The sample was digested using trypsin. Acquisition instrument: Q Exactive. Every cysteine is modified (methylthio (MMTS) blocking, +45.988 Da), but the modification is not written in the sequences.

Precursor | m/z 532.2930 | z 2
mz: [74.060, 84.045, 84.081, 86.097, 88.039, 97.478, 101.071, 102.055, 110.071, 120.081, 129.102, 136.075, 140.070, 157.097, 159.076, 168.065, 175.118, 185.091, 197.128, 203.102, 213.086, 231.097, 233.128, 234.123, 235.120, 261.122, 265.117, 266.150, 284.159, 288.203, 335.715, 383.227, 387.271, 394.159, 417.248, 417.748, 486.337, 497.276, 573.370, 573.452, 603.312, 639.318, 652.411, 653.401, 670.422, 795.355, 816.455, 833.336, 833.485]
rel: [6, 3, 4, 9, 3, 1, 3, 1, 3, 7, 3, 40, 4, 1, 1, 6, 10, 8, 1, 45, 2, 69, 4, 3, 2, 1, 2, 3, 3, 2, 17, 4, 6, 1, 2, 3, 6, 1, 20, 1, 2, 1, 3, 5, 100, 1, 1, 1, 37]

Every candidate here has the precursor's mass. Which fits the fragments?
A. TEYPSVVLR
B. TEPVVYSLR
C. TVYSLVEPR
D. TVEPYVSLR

Candidate A. Counting the matched b and y ions gives 11 for A, 5 for B, 1 for C and 2 for D.

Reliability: very high
What each peak is: [(670.422, "y6"), (231.097, "b2"), (203.102, "a2"), (136.075, "immonium Y"), (833.485, "y7"), (573.370, "y5"), (335.715, "y6(2+)"), (175.118, "y1"), (86.097, "immonium L/I"), (185.091, "int. PS"), (486.337, "y4"), (387.271, "y3"), (74.060, "a1"), (653.401, "y6-NH3"), (233.128, "int. YP-CO"), (383.227, "int. PSVV"), (84.045, "immonium E-H2O"), (652.411, "y6-H2O"), (284.159, "int. PSV"), (266.150, "int. PSV-H2O"), (417.248, "y7(2+)"), (213.086, "b2-H2O"), (288.203, "y2"), (102.055, "immonium E"), (261.122, "int. YP"), (816.455, "y7-NH3"), (394.159, "b3"), (157.097, "int. PS-CO")]